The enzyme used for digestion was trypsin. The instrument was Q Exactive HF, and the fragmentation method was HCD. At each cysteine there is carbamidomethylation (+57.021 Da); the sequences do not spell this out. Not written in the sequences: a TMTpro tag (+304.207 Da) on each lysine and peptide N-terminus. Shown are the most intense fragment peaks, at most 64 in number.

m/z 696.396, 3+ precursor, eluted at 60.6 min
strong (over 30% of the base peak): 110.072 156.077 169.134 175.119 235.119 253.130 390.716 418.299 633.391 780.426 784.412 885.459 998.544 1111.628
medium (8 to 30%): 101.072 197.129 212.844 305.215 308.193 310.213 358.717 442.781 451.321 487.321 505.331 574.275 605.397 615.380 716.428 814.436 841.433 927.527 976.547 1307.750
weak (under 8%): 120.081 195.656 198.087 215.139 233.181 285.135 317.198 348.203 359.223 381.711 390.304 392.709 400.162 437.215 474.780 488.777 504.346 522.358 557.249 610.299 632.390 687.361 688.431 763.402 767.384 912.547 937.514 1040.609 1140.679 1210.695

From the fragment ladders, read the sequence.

The precursor has m/z 696.396 and charge 3+, which gives a neutral mass of 2086.166 Da.

y series (read from the C-terminus; start 19.018, water plus a proton):
y1 175.119: +156.101 = R
y3 437.215: +262.096 = possibly D + F, or M + M (order not shown)
y4 574.275: +137.060 = H
y5 687.361: +113.086 = L/I
y6 784.412: +97.051 = P
y7 885.459: +101.047 = T
y8 998.544: +113.085 = L/I
y9 1111.628: +113.084 = L/I
y10 1210.695: +99.067 = V
y11 1307.750: +97.055 = P
Taking the last y ion from MH+ leaves 779.42 = a stretch that the mass alone does not identify

b series read N-terminus first; origin at a proton (1.007):
b1 418.299: +417.292 = L/I with the terminal +304.21
b2 505.331: +87.032 = S
b3 633.391: +128.060 = Q
b4 780.426: +147.035 = M(+15.99)
b6 976.547: +196.121 = possibly P + V (order not shown)

The steps fix LSQM(ox)PVLLTPLH<gap 262.096>R, where a mass stands for residues that they leave open. L is written for L/I.

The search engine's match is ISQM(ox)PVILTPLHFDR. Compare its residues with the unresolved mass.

262.096: FD, 262.095 by calculation
The whole peptide comes to 2086.157 Da, against 2086.166 measured.

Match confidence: firm
Annotated peaks: {"175.119": "y1", "437.215": "y3", "574.275": "y4", "687.361": "y5", "784.412": "y6", "392.709": "y6(2+)", "885.459": "y7", "998.544": "y8", "1111.628": "y9", "1210.695": "y10", "1307.750": "y11", "418.299": "b1", "505.331": "b2", "633.391": "b3", "780.426": "b4", "976.547": "b6", "557.249": "y4-17", "767.384": "y6-17", "487.321": "b2-18", "615.380": "b3-18", "716.428": "b4-64", "763.402": "b4-17", "912.547": "b6-64", "390.304": "a1", "605.397": "a3", "169.134": "internal PV-28", "197.129": "internal PV", "215.139": "internal LT", "285.135": "internal HF", "310.213": "internal PVI", "348.203": "internal PLH", "400.162": "internal HFD", "610.299": "internal PLHFD", "101.072": "immonium Q", "110.072": "immonium H", "120.081": "immonium F", "305.215": "tag ion"}